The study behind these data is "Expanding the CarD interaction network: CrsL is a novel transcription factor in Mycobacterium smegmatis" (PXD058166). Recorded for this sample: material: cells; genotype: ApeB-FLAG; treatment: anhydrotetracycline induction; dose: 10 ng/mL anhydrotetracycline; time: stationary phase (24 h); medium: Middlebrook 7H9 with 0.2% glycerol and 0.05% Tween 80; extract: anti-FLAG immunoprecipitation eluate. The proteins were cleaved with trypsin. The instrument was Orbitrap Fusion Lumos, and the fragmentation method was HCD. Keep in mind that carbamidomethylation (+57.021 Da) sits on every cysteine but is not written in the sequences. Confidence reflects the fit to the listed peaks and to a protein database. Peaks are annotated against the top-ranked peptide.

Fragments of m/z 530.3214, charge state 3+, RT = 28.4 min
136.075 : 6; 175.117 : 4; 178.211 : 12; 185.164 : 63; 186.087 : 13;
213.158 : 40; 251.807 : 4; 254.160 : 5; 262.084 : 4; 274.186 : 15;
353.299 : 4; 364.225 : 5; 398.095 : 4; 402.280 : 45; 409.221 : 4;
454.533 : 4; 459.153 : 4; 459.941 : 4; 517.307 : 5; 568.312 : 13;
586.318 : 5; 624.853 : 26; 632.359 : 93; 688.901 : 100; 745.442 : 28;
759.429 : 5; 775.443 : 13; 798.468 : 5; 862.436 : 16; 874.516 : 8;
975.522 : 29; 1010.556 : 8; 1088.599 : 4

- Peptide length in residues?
  Residue count: 14.

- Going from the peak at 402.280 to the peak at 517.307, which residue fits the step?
  The step is 115.027; aspartate (D) has residue mass 115.027 and matches it.

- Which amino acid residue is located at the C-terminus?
  It is lysine (K).

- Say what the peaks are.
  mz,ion
402.280,y3 +VRK
517.307,y4 +D
364.225,y6^2+ +PL
1010.556,y9 +PGE
632.359,y11^2+ +PR
688.901,y12^2+ +L
745.442,y13^2+ +I
213.158,b2 +VI
185.164,a2
254.160,int PR

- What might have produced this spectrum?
  VILPRPGEPLDVRK [0.99]

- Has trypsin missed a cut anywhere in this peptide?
  1 left uncut: after R13.

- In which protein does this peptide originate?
  Galactofuranosyltransferase GlfT2 (glfT2, A0R628), residues 23 to 36.

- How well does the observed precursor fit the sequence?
  Against the calculated m/z of 530.3226, the error is -2.3 ppm.

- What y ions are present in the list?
  y3, y4, y6, y9, y11, y12 and y13.